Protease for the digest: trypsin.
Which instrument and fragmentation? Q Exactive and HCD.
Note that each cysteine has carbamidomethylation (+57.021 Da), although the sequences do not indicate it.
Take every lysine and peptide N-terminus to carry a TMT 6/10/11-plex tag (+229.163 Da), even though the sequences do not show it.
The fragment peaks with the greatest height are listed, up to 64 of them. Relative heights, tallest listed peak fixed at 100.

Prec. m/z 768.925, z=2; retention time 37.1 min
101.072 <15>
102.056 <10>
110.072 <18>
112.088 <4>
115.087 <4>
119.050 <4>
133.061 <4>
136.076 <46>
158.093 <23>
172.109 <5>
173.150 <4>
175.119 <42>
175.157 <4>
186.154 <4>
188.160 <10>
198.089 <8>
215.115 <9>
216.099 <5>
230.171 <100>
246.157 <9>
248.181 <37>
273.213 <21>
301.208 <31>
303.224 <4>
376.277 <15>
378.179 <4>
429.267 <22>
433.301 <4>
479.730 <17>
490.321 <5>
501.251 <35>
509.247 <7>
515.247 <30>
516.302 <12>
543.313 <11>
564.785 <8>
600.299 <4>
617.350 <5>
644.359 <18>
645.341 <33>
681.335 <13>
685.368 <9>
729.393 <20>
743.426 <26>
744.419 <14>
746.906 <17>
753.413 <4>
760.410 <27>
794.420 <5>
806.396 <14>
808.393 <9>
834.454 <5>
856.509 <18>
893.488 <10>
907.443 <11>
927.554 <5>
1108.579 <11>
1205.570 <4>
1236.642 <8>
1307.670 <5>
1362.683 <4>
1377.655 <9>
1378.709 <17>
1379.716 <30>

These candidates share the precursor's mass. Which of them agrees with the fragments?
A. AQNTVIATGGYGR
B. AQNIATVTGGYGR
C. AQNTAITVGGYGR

It's A: AQNTVIATGGYGR.

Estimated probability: 0.99
Annotation:
101.072: Q immonium
112.088: R-NH3 immonium
136.076: Y immonium
158.093: y1-NH3
175.119: y1
198.089: int TGG-H2O
215.115: y2-NH3
216.099: int TGG
230.171: whole tag
273.213: a1
301.208: b1
378.179: y3-NH3
429.267: b2
509.247: y5
543.313: b3
644.359: b4
681.335: y7
743.426: b5
760.410: precursor-NH3^2
794.420: y8
856.509: b6
893.488: y9
927.554: b7
1108.579: y11
1236.642: y12